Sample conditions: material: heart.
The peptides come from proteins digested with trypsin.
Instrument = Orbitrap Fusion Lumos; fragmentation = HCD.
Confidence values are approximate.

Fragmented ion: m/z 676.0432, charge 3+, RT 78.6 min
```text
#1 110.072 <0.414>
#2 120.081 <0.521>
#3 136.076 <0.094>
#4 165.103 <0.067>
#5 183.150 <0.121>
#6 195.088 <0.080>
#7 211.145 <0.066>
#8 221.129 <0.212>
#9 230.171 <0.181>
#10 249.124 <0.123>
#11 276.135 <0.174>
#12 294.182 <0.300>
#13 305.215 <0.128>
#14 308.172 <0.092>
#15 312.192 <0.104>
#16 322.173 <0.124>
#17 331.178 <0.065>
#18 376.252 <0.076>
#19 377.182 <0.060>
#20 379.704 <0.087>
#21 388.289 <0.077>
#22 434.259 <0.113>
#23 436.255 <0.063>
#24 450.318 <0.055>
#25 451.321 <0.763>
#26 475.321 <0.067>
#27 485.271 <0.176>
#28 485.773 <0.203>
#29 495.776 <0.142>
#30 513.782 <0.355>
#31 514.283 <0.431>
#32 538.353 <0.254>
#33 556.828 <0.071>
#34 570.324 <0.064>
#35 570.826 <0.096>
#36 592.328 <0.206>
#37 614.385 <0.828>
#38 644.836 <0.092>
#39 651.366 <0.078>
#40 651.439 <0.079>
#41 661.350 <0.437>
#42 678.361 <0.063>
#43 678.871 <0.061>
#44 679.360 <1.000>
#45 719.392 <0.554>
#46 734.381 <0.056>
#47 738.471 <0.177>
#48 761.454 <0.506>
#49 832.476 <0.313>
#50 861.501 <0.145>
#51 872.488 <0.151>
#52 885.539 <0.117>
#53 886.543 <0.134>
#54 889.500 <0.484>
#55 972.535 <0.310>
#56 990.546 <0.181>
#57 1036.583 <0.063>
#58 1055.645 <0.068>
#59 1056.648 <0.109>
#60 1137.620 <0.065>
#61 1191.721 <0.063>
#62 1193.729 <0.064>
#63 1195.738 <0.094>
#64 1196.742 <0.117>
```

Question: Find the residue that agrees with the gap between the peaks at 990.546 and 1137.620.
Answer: The gap comes to 147.074. The residue that fits is phenylalanine (F), residue mass 147.068.

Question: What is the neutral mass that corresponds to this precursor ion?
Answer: Multiplying (m/z − 1.00728) by 3 gives a neutral mass of 2025.108 Da.

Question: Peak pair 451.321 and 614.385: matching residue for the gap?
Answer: The difference is 163.064, which corresponds to tyrosine (Y), residue mass 163.063.

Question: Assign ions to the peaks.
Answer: 120.08 [Imm-F] | 136.08 [Imm-Y] | 183.15 [internal PI-CO] | 211.15 [internal PI] | 221.13 [internal TF-CO] | 249.12 [internal TF] | 276.14 [internal FQ] | 294.18 [internal PIT-H2O] | 305.22 [tag ion] | 312.19 [internal PIT] | 377.18 [internal TFQ] | 434.26 [b(1)] | 451.32 [y(1)] | 592.33 [b(3)] | 614.39 [y(2)] | 651.37 [a(4)] | 661.35 [b(4)-H2O] | 679.36 [b(4)] | 761.45 [y(3)] | 861.50 [a(6)] | 872.49 [y(4)-NH3] | 889.50 [b(6)] | 972.54 [b(7)-H2O] | 990.55 [b(7)] | 1036.58 [y(5)] | 1137.62 [b(8)]

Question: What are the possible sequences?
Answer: (tmtpro)-EGTSPITFQFYK(tmtpro) 0.99
Looks chimeric with: (tmtpro)-AVEDIHGLFSLSK(tmtpro) (3+), giving 475.32 [b(2)] | 538.35 [y(2)] | 651.44 [y(3)] | 719.39 [b(4)] | 738.47 [y(4)] | 832.48 [b(5)] | 885.54 [y(5)] | 1055.65 [y(7)]